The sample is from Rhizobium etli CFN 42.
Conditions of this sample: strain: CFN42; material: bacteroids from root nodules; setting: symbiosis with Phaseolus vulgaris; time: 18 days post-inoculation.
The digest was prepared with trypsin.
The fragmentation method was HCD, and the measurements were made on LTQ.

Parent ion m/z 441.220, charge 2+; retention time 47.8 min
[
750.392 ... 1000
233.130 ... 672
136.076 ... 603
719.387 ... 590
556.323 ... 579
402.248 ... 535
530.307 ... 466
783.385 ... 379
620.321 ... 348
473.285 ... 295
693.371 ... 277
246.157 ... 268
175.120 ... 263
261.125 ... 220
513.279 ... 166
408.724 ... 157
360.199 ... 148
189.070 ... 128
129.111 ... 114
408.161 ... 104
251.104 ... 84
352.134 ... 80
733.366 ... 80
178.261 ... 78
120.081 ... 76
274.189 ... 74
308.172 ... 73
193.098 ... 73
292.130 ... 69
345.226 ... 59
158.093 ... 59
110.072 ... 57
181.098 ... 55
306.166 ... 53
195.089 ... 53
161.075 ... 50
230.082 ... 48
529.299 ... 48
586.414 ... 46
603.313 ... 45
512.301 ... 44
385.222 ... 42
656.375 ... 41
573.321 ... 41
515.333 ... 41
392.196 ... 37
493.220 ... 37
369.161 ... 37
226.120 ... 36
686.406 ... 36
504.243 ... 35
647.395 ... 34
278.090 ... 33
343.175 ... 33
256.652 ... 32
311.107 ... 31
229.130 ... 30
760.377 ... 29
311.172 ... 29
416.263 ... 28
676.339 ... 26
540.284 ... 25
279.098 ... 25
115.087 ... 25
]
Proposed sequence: MGYQGGLR (confidence 0.99)
Modified residues: none | Calculated monoisotopic mass: 880.4225 Da | Intensity explained: 42% | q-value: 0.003 | Measured neutral mass: 880.425 Da
Annotated peaks:
| m/z | ion |
|---|---|
| 136.076 | imm(Y) |
| 158.093 | y1-NH3+ |
| 161.075 | a2+ |
| 175.120 | y1+ |
| 189.070 | b2+ |
| 292.130 | internal-YQ |
| 345.226 | y3+ |
| 352.134 | b3+ |
| 385.222 | y4-NH3+ |
| 402.248 | y4+ |
| 513.279 | y5-NH3+ |
| 530.307 | y5+ |
| 676.339 | y6-NH3+ |
| 693.371 | y6+ |
| 733.366 | y7-NH3+ |
| 750.392 | y7+ |